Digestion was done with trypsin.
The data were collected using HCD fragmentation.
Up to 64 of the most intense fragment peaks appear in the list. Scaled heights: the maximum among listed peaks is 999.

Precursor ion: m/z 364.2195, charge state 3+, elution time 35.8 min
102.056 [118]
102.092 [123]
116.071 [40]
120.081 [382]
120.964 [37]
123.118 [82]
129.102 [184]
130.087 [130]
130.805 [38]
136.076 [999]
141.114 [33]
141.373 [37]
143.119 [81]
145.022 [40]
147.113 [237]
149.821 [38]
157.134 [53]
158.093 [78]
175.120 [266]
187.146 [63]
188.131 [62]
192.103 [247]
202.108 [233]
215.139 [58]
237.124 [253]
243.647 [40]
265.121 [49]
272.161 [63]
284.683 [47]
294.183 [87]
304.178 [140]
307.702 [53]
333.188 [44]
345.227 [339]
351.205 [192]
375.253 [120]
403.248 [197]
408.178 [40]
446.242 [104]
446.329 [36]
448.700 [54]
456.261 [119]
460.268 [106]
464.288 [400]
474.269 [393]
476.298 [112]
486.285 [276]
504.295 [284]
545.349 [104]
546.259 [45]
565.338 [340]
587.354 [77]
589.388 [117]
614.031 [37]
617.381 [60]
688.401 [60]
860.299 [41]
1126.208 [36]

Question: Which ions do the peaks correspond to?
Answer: {"175.120": "y1+ +R", "345.227": "y3+ +GI", "474.269": "y4+ +E", "587.354": "y5+ +L", "294.183": "y5++", "688.401": "y6+ +T", "304.178": "b2+ +RF", "403.248": "b3+ +V", "504.295": "b4+ +T", "617.381": "b5+ +L", "158.093": "y1-NH3+", "456.261": "y4-H2O+", "486.285": "b4-H2O+", "243.647": "b4-H2O++", "375.253": "a3+", "476.298": "a4+", "589.388": "a5+", "102.056": "E immonium", "120.081": "F immonium"}

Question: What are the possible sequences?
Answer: RFVTLEGIR [99%]

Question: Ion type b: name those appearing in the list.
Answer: b2, b3, b4 and b5.